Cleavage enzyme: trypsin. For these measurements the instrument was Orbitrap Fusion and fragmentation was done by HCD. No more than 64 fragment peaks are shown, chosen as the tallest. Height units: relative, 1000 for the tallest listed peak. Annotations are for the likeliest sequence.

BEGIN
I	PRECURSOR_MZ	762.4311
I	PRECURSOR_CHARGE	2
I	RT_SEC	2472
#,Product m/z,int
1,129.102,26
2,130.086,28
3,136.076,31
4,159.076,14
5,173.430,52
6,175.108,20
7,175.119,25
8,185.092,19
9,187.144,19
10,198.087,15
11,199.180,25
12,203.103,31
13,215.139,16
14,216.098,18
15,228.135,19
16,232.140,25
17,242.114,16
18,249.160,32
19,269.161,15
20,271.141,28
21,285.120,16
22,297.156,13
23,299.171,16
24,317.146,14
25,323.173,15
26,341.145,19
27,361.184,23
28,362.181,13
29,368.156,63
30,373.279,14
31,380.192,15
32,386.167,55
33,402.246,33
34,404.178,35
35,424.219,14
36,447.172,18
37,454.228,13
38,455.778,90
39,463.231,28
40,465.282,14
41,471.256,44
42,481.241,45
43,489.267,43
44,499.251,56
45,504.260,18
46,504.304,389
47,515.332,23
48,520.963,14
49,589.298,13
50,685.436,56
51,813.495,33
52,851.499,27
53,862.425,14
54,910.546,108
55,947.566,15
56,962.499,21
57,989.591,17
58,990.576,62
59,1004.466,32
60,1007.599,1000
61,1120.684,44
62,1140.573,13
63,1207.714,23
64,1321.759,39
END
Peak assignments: 159.08 internal TG; 175.11 a(2); 175.12 y(1); 185.09 b(2)-H2O; 198.09 internal GAS-H2O; 203.10 b(2); 216.10 internal GAS; 228.14 internal GLG; 232.14 y(2); 242.11 b(3)-H2O; 299.17 internal QGL; 317.15 internal TGAS; 323.17 internal PPQ; 380.19 internal PPQG; 402.25 y(4); 455.78 y(9)++; 499.25 b(6)-H2O; 504.30 y(10)++; 515.33 y(5); 685.44 y(7); 813.50 y(8); 910.55 y(9); 990.58 y(10)-NH3; 1007.60 y(10); 1321.76 y(14)
Suggested sequence: TTGASVPPQGLLGLGR
Certainty: 99%
Not ruled out: n/a
Intensity explained: 68%; Bonds covered: 9 of 15; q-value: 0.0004; Residues whose order the peaks leave open: G3-V6, G10-L11, G13-L14